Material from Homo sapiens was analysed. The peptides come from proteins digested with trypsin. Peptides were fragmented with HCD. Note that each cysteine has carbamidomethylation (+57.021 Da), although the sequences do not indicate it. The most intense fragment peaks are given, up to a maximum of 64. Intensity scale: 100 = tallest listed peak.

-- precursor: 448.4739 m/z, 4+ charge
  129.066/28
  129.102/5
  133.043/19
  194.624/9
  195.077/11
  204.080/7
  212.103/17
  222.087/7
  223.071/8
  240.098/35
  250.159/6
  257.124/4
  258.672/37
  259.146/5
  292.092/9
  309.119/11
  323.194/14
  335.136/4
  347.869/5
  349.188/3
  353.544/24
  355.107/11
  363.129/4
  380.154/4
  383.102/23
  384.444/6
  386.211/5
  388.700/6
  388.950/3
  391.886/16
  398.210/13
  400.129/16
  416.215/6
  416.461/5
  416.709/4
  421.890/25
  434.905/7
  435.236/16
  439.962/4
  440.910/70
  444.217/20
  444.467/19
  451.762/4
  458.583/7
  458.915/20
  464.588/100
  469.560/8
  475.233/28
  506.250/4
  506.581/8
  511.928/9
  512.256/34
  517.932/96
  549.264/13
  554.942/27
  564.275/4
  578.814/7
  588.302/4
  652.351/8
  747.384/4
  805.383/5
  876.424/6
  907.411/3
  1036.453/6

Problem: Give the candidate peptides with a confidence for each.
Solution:
1) [Gln->pyro-Glu]-QQCAFDRKEEGRRK, almost certain

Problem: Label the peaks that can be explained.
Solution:
mz,ion
129.10,y1-H2O
133.04,immonium C(cam)
212.10,a2
222.09,b2-H2O
223.07,b2-NH3
240.10,b2
250.16,y4-NH3 2+
258.67,y4 2+
323.19,y5 2+
353.54,y8 3+
383.10,b3-NH3
388.70,y12 4+
388.95,y12 4+ M+1
391.89,y9 3+
400.13,b3
440.91,y10 3+
444.22,p-NH3 4+
444.47,p-NH3 4+ M+1
451.76,y7 2+
464.59,y11 3+
517.93,y12 3+
578.81,y9-NH3 2+
652.35,y10-NH3 2+